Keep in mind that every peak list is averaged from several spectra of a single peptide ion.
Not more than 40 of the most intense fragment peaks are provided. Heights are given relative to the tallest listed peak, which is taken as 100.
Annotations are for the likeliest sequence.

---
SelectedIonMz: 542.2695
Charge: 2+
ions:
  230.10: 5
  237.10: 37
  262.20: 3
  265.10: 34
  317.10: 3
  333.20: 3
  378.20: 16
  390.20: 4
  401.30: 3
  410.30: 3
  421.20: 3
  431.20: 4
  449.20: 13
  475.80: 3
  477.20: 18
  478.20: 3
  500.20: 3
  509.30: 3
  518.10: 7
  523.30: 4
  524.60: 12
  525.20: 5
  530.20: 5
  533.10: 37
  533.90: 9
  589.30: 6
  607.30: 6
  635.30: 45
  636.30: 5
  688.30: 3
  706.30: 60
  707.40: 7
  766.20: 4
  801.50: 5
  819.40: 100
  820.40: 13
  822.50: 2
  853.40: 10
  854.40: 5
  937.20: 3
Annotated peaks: a2 237.10, y2 262.20, b2 265.10, b3 378.20, y3 390.20, y8++ 410.30, a4 421.20, b4-H2O 431.20, b4 449.20, y4 477.20, y4 isotope 478.20, y5-H2O 530.20, prec-H2O++ 533.10, b6-H2O 589.30, b6 607.30, y6 635.30, y6 isotope 636.30, y7-H2O 688.30, y7 706.30, y7 isotope 707.40, y8 819.40, y8 isotope 820.40, b8 822.50
Possible peptides:
1. TYLASASQDK (prob. 0.99)
Mods: none
Formula: C46H74N12O18
Bond coverage: 6 of 9
From protein: Protein transport protein sec13 (sec13, O94319)
Protein positions: 222-231
Species: Schizosaccharomyces pombe

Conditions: Taxon: Schizosaccharomyces pombe. Fragmentation type: CID. Fragment m/z values are accurate only to about 0.5.